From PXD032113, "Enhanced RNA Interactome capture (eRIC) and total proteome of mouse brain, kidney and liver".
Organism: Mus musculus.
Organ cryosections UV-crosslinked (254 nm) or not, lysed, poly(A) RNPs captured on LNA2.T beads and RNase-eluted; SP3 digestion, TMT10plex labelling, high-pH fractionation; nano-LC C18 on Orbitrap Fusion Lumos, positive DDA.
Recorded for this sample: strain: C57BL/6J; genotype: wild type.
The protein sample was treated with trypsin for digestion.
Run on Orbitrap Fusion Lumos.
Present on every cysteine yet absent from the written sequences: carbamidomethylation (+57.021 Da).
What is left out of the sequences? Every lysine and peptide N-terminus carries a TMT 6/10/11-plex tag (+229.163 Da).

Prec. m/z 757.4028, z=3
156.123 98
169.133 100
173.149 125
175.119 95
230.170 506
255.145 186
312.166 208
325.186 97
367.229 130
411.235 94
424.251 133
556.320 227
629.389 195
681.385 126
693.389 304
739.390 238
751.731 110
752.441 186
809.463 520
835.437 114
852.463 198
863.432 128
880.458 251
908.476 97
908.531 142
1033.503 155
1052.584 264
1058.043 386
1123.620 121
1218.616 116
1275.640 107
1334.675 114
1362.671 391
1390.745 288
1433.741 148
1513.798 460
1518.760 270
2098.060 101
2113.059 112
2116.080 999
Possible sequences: {"HGNRGEP[Oxidation]GPAGSVGPVGAVGPR": "70%", "something else": "30%"}
What each peak is: y9 at 809.463 | tag ion at 230.170 | b12 at 1362.671 | y16 at 1390.745 | b14 at 1518.760 | y12 at 1052.584 | b6 at 880.458 | y6 at 556.320 | y3-NH3 at 312.166 | a6 at 852.463 | y2-NH3 at 255.145 | y8 at 752.441 | b8-NH3 at 1033.503 | y10 at 908.531 | b2 at 424.251 | b1 at 367.229 | b6-NH3 at 863.432 | y13 at 1123.620 | b10 at 1218.616 | a12 at 1334.675 | precursor-NH3 3+ at 751.731 | b11 at 1275.640 | internal-PVGA at 325.186 | y1 at 175.119 | y4-NH3 at 411.235